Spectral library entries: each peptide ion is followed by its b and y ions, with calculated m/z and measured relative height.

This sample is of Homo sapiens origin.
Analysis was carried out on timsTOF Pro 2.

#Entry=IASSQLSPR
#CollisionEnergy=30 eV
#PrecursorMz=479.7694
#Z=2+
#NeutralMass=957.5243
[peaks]
272.160 , 0.62 b3
472.288 , 0.57 y4
600.335 , 0.45 b6
687.367 , 0.70 b7
687.378 , 0.62 y6
774.410 , 1.00 y7

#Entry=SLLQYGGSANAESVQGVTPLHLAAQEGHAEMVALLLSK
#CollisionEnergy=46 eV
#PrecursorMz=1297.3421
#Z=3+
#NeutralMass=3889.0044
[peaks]
314.207 , 0.48 b3
442.266 , 0.90 b4
605.329 , 0.85 b5
662.351 , 0.85 b6
806.404 , 0.56 b8
890.985 , 0.85 y17^2+
991.484 , 0.63 b10
1062.521 , 0.41 b11
1064.583 , 0.45 y20^2+
1115.107 , 0.81 y21^2+
1350.231 , 1.00 y26^2+

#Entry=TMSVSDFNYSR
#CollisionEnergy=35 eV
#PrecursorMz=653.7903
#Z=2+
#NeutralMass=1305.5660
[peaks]
233.095 , 0.39 b2
262.151 , 0.16 y2
320.127 , 0.29 b3
419.196 , 0.25 b4
425.214 , 0.36 y3
506.228 , 0.45 b5
539.257 , 0.19 y4
621.255 , 0.50 b6
686.326 , 0.29 y5
801.353 , 0.22 y6
882.366 , 0.24 b8
888.385 , 1.00 y7
987.453 , 0.20 y8
1074.485 , 0.55 y9